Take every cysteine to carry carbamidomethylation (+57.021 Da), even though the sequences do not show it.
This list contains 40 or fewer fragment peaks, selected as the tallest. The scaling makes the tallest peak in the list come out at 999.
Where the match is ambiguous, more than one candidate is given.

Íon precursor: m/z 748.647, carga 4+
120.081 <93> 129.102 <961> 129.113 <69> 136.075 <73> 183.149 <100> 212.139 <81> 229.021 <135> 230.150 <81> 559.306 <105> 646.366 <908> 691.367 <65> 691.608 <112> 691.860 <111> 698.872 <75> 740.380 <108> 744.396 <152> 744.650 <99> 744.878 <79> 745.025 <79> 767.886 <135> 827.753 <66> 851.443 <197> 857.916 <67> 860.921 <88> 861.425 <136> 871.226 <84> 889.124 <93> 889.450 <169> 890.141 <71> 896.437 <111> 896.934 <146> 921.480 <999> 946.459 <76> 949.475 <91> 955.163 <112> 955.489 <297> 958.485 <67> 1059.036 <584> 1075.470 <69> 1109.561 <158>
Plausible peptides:
1) KTPIAVRFSTVAGESGSADTVRDPRGFAV [probable, 90%]
Chemical formula: C130H211N39O42
Theoretical neutral mass: 2990.5574 Da
Intensity explained: 53%
Bonds covered: 11 of 28
Protein: Catalase (CAT, P04040)
Species: Homo sapiens
Measured neutral mass: 2990.559 Da
Order not fixed by the main ion series: V6-V11, G13-E14, S15-D19, T20-R22, P24-V29
Annotation: y27+++ at 921.48, y6 at 646.37, y28+++ isotope at 955.49, y25+++ at 851.44, b22+++ at 744.40, y18++ isotope at 896.93, y17++ isotope at 861.43, y15++ at 767.89, y28+++ at 955.16, y18++ at 896.44, y10++ at 559.31, Imm-F at 120.08, y26+++ at 889.12, y17++ at 860.92, b2-H2O at 212.14, b2 at 230.15, Imm-R at 129.11, y24+++ at 827.75

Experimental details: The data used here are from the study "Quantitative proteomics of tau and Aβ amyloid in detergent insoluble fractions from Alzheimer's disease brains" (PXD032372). The sample originates from Homo sapiens. Peptides were produced with Lys-N as the protease. These are HCD spectra acquired on Orbitrap Eclipse.